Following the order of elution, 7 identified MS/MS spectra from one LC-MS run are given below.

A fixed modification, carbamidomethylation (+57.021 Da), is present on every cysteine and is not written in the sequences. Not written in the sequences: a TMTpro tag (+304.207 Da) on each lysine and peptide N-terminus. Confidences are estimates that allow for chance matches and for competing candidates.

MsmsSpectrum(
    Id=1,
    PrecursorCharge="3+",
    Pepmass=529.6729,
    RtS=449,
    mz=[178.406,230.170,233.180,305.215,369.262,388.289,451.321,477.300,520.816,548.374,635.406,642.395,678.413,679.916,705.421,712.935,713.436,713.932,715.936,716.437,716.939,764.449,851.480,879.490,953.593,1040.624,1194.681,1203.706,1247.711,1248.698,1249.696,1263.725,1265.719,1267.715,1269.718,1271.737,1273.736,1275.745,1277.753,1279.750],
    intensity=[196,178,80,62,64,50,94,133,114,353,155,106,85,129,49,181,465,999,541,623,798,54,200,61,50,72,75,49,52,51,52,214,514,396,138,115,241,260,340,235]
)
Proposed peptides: {"KSSAGPK": "90%"}
Bonds covered: 3 of 6
Precursor neutral mass: 1585.997 Da
Explained peaks: 548.374 -> y2, 451.321 -> y1, 369.262 -> b1++, 305.215 -> cleaved tag

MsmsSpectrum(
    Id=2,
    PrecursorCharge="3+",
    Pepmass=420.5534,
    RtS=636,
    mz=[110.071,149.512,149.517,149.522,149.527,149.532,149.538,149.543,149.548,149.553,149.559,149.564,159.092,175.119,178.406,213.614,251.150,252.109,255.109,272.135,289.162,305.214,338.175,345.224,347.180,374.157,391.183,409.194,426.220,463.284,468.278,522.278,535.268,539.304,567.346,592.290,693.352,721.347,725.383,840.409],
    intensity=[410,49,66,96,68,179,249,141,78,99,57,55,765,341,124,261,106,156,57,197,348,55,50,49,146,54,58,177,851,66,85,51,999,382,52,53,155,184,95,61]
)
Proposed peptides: {"DDWLHNR": "99%"}
Bonds covered: 6 of 6
Precursor neutral mass: 1258.638 Da
Explained peaks: 535.268 -> b2, 426.220 -> y3, 159.092 -> imm W, 110.071 -> imm H, 539.304 -> y4, 289.162 -> y2, 175.119 -> y1, 213.614 -> y3++, 272.135 -> y2-NH3, 721.347 -> b3, 409.194 -> y3-NH3, 252.109 -> internal HN, 693.352 -> a3, 251.150 -> internal LH, 725.383 -> y5, 840.409 -> y6, 305.214 -> cleaved tag, 522.278 -> y4-NH3

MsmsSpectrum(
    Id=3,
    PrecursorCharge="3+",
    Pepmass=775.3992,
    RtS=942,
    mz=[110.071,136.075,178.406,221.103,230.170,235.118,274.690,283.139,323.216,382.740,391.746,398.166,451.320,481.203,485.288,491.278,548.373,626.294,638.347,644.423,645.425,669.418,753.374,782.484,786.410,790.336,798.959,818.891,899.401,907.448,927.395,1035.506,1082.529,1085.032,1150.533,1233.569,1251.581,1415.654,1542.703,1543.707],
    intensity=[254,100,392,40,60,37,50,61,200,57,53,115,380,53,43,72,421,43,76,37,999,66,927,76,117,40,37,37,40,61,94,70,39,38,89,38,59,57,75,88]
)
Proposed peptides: {"GEFDPGQDTYQHPPK": "99%"}
Bonds covered: 11 of 14
Precursor neutral mass: 2323.176 Da
Explained peaks: 645.425 -> y3, 753.374 -> b4, 548.373 -> y2, 451.320 -> y1, 110.071 -> imm H, 323.216 -> y3++, 786.410 -> y11++, 398.166 -> internal DPGQ, 136.075 -> imm Y, 1150.533 -> b8, 1543.707 -> b11 iso1, 638.347 -> b3, 782.484 -> y4, 1542.703 -> b11, 491.278 -> b2, 1035.506 -> b7, 283.139 -> internal PGQ, 907.448 -> b6, 1251.581 -> b9, 391.746 -> y4++, 274.690 -> y2++, 1233.569 -> b9-H2O, 235.118 -> internal HP

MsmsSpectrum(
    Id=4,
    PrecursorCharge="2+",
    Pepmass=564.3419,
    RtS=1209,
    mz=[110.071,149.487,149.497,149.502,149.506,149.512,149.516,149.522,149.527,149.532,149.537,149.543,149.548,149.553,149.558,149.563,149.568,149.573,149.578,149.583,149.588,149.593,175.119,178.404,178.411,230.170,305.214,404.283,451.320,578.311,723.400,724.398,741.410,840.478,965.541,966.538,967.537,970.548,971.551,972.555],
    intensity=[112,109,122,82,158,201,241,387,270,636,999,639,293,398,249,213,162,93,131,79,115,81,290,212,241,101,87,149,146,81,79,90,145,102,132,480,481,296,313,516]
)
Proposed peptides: {"VYSSVLR": "90%"}
Bonds covered: 4 of 6
Precursor neutral mass: 1126.669 Da
Explained peaks: 175.119 -> y1, 404.283 -> b1, 741.410 -> b4, 840.478 -> b5, 724.398 -> y6, 305.214 -> cleaved tag, 723.400 -> b4-H2O

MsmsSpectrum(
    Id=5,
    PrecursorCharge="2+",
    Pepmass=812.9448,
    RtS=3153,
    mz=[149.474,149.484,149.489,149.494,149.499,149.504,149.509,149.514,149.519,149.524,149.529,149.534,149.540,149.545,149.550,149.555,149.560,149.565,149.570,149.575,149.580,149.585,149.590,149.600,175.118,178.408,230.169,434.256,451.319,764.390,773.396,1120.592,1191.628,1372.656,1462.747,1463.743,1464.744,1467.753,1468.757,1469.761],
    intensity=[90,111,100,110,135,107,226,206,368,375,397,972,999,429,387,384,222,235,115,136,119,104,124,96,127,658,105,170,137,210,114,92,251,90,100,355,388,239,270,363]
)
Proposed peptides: {"EAGLQMFGQLAR": "90%"}
Bonds covered: 3 of 11
Precursor neutral mass: 1623.875 Da
Explained peaks: 1191.628 -> y11, 434.256 -> b1, 175.118 -> y1, 1120.592 -> y10

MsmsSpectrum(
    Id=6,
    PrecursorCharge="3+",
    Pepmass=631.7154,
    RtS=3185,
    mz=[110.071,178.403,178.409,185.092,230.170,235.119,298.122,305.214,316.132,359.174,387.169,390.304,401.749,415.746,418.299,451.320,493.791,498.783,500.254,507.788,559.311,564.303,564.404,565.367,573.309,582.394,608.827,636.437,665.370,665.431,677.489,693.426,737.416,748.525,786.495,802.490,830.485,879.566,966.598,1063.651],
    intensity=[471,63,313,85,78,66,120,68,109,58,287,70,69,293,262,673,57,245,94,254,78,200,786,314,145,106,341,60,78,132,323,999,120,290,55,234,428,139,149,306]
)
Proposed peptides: {"LFQHPSMAIIK": "99%"}
Bonds covered: 10 of 10
Precursor neutral mass: 1892.124 Da
Explained peaks: 693.426 -> b3, 564.404 -> y2, 451.320 -> y1, 110.071 -> imm H, 830.485 -> b4, 608.827 -> b8++, 677.489 -> y3, 565.367 -> b2, 1063.651 -> y7, 415.746 -> b4++, 748.525 -> y4, 387.169 -> internal PSMA, 418.299 -> b1, 507.788 -> b6++, 498.783 -> b6-H2O++, 802.490 -> a4, 564.303 -> b7-H2O++, 966.598 -> y6, 573.309 -> b7++, 879.566 -> y5, 665.431 -> a3, 298.122 -> internal PSM-H2O, 316.132 -> internal PSM, 500.254 -> internal PSMAI, 185.092 -> internal PS, 665.370 -> b9++, 390.304 -> a1, 305.214 -> cleaved tag, 235.119 -> internal HP

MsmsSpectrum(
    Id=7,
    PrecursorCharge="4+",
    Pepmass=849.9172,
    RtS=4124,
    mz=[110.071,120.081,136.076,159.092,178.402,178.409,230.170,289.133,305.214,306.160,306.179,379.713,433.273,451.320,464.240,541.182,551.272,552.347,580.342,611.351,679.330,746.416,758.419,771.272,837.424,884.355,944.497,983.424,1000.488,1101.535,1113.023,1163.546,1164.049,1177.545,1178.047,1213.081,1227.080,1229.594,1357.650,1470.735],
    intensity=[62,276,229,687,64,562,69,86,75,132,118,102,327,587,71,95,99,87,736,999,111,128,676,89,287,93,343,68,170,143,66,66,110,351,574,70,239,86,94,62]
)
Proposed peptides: {"QFPCYTQQILTEHCNEVWFCK": "99%"}
Bonds covered: 14 of 20
Precursor neutral mass: 3395.640 Da
Explained peaks: 611.351 -> y2, 580.342 -> b2, 159.092 -> imm W, 758.419 -> y3, 451.320 -> y1, 1178.047 -> b16++ iso1, 1177.545 -> b16++, 944.497 -> y4, 433.273 -> b1, 837.424 -> b4, 120.081 -> imm F, 1227.080 -> b17++, 136.076 -> imm Y, 1000.488 -> b5, 1101.535 -> b6, 306.179 -> y2++, 379.713 -> y3++, 541.182 -> internal EHCN, 1357.650 -> b8, 552.347 -> a2, 1229.594 -> b7, 305.214 -> cleaved tag, 464.240 -> y4-NH3++, 1113.023 -> b15++, 110.071 -> imm H, 1470.735 -> b9

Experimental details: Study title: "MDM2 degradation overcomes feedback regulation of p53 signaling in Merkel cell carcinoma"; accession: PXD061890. Sample source (organism): Homo sapiens. Enzymatic digestion was performed using trypsin. Instrument used: Orbitrap Fusion Lumos. Fragmentation used: HCD.